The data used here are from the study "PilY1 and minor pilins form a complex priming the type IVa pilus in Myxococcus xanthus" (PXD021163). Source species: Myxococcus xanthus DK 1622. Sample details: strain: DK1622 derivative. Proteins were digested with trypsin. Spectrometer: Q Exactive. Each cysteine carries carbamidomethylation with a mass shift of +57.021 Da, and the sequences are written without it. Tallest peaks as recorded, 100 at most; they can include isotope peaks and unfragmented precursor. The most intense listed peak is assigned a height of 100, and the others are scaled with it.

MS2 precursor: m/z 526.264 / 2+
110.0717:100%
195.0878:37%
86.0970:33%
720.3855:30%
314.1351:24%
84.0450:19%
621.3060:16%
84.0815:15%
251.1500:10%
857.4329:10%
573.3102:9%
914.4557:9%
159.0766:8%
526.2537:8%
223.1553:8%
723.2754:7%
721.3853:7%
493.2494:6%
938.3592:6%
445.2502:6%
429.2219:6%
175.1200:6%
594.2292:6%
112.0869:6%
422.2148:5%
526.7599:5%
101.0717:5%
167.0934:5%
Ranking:
- HGHFQVNGR (99%)
Modifications: none
Monoisotopic mass: 1050.5108 Da
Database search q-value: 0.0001
Species: Myxococcus xanthus
Neutral mass: 1050.513 Da
Residues the ladder does not order: V6-G8
Marked peaks: 175.1200 y1 +R; 445.2502 y4 +VNG; 573.3102 y5 +Q; 720.3855 y6 +F; 857.4329 y7 +H; 429.2219 y7^2+; 914.4557 y8 +G; 195.0878 b2 +HG; 314.1351 b3-H2O; 167.0934 a2; 84.0450 immonium Q-NH3; 101.0717 immonium Q; 110.0717 immonium H; 112.0869 immonium R-NH3; 721.3853 y6 M+1